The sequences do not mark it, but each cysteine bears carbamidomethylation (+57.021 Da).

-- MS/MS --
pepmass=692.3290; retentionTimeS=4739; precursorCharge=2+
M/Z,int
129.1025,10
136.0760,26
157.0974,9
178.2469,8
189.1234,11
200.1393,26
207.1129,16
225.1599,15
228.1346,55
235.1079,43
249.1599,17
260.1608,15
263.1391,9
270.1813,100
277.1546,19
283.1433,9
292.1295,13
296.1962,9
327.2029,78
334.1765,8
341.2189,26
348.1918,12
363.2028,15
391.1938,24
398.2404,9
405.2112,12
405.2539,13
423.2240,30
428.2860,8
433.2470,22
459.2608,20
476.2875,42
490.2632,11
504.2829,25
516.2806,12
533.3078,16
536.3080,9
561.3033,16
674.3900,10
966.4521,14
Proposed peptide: GAAAFGIDVEDYR
Estimated confidence: low, 60%
Other contenders: none close
Peak labels:
- 136.0760: immonium Y
- 966.4521: y8

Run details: Sample organism: Moorella thermoacetica ATCC 39073. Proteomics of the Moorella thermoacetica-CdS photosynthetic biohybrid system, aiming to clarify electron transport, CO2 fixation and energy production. Sample conditions: strain: ATCC 39073. The protease used was trypsin. Fragmentation was carried out by HCD, with Orbitrap Fusion Lumos as the instrument.